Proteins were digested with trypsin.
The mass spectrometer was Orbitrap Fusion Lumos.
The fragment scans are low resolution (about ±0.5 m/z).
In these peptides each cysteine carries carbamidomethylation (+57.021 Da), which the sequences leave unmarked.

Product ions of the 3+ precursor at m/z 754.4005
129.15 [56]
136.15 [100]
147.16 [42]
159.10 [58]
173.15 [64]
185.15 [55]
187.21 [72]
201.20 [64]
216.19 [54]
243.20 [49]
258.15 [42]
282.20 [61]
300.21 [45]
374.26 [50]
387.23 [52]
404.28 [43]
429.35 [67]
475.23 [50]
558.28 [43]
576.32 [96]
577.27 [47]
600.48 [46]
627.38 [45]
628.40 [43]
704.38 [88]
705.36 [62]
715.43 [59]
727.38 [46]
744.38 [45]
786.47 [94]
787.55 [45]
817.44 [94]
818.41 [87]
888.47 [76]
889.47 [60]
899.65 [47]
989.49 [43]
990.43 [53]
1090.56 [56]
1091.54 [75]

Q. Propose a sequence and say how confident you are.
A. VSLEESVLSQVTTAIQTAQEK
Confidence in the match: confident, 99%
Close rivals: nothing close

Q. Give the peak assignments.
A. y1-H2O = 129.15, y1 = 147.16, a2 = 159.10, b2 = 187.21, b3-H2O = 282.20, b3 = 300.21, y3 = 404.28, b4 or b8++ = 429.35, y4 = 475.23, b5 = 558.28, y5 = 576.32, y5 iso1 = 577.27, y6 = 704.38, b7 = 744.38, y7 = 817.44, y8 = 888.47, y9 = 989.49, y10 = 1090.56

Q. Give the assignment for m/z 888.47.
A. Ion y8 is the peak at m/z 888.47: the last 8 residues (AIQTAQEK), charge 1+.

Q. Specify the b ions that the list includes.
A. b2, b3, b5 and b7.

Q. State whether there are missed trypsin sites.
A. None were missed.